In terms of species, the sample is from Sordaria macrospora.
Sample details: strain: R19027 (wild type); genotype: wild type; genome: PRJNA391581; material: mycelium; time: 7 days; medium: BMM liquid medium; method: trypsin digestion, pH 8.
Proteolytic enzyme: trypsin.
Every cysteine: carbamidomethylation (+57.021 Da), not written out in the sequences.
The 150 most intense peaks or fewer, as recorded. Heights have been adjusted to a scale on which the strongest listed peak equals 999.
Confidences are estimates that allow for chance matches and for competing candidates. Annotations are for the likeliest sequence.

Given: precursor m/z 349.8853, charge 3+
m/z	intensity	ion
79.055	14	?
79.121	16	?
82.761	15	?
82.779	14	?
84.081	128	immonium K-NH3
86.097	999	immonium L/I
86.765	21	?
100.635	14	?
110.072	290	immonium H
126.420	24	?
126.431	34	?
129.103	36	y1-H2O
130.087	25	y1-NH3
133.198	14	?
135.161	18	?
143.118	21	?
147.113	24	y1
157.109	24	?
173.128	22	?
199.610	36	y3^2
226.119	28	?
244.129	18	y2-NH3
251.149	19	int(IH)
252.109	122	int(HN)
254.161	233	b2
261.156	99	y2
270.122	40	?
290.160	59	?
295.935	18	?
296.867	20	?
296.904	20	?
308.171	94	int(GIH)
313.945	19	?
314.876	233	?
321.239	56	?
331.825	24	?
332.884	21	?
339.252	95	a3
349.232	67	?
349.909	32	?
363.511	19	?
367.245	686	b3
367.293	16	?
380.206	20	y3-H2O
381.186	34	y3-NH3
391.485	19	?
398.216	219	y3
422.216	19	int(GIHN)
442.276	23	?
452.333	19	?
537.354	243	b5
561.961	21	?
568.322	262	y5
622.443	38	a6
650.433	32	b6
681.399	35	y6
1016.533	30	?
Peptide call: RPILGIHNK
Confidence: 0.99
Elemental formula: C47H82N16O11
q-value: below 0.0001
Protein's organism: Sordaria macrospora
Measured neutral mass: 1046.634 Da